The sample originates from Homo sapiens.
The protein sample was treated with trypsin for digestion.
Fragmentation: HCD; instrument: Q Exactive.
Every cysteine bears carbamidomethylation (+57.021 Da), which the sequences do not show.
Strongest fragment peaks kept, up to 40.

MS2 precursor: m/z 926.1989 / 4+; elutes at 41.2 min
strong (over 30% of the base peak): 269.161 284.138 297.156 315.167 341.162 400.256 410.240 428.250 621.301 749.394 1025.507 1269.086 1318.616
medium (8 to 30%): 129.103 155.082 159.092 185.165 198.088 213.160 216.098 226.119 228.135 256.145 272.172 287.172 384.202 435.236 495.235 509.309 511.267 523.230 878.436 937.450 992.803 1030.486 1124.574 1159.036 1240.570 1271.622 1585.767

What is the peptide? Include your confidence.
AGSVLVQAGPWVGYEQAN(+0.98)CKGEQFVFEKGEYPR
Estimated probability: 0.90
Alternatives: AGSVLVQAGPWVGYEQ(+0.98)ANCKGEQFVFEKGEYPR [0.05]
These differ only in where the modification sits.

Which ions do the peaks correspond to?
y2+ at 272.17, y3+ at 435.24, y5+ at 621.30, y6+ at 749.39, y7+ at 878.44, y8+ at 1025.51, y9+ at 1124.57, y13+ at 1585.77, y15++ at 937.45, y17++ at 1030.49, y19++ at 1159.04, y20++ at 1240.57, y21++ at 1269.09, y22++ at 1318.62, y25+++ at 992.80, b3+ at 216.10, b4+ at 315.17, b5+ at 428.25, b3-H2O+ at 198.09, b4-H2O+ at 297.16, b5-H2O+ at 410.24, b6-H2O+ at 509.31, a4+ at 287.17, a5+ at 400.26, internal-GP at 155.08, internal-VL-CO at 185.17, internal-VL at 213.16, internal-AGP at 226.12, internal-VQ at 228.14, internal-PW-CO at 256.15, internal-PW at 284.14, internal-GPW at 341.16, Imm-W at 159.09

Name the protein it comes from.
Beta-crystallin B2 (CRYBB2, P43320), residues 49 to 81.

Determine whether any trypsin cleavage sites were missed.
2 found, after K20 and K28.